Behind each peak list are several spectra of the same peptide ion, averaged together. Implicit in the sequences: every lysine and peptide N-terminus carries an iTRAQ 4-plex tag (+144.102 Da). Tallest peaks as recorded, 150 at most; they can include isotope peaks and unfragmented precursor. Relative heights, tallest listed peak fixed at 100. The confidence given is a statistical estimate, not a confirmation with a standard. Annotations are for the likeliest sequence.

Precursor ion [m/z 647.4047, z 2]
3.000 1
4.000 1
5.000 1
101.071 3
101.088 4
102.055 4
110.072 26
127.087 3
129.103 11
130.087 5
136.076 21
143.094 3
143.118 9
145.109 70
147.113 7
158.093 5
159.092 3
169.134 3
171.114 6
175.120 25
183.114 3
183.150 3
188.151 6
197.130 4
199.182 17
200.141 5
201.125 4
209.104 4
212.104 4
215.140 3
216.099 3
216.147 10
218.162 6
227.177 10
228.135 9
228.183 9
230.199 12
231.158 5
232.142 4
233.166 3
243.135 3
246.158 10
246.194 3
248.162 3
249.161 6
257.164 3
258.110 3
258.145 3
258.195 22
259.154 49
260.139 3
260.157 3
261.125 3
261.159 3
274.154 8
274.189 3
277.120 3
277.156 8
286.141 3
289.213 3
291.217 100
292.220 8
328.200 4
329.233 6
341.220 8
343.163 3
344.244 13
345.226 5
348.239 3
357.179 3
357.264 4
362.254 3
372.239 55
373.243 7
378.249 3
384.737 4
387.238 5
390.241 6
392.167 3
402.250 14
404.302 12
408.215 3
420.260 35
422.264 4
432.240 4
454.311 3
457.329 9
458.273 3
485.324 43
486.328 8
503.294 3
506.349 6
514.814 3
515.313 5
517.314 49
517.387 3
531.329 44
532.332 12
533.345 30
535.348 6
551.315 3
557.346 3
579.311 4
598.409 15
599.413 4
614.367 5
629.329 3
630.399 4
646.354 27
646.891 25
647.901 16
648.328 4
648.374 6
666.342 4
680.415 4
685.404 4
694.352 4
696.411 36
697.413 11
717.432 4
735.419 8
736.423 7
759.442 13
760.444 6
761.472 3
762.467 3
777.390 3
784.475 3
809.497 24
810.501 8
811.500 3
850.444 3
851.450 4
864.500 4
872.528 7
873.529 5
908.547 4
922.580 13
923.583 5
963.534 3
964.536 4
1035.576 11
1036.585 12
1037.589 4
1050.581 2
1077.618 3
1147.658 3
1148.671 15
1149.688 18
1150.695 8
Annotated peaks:
mz,ion
291.22,y1 +K
420.26,y2 +E
533.35,y3 +L
696.41,y4 +Y
809.50,y5 +I
922.58,y6 +I
259.15,b1 +N
372.24,b2 +I
485.32,b3 +I
598.41,b4 +I
761.47,b5 +Y
274.19,y1-NH3
402.25,y2-H2O
231.16,a1
344.24,a2
457.33,a3
199.18,internal II-CO
215.14,internal LE-CO
227.18,internal II
243.14,internal LE
249.16,internal IY-CO
277.16,internal IY
390.24,internal IIY
102.06,immonium E
136.08,immonium Y
145.11,cleaved tag
260.16,b1 M+1
292.22,y1 M+1
373.24,b2 M+1
486.33,b3 M+1
599.41,b4 M+1
697.41,y4 M+1
810.50,y5 M+1
811.50,y5 M+2
923.58,y6 M+1
ID: NIIIYLEK (prob. 99%)
Modifications: only the fixed ones | Molecular formula: C56[13C]6H104N12[15N]2O15 | Order taken from the database: none

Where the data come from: The sample derives from Plasmodium falciparum. Ions fragmented via HCD.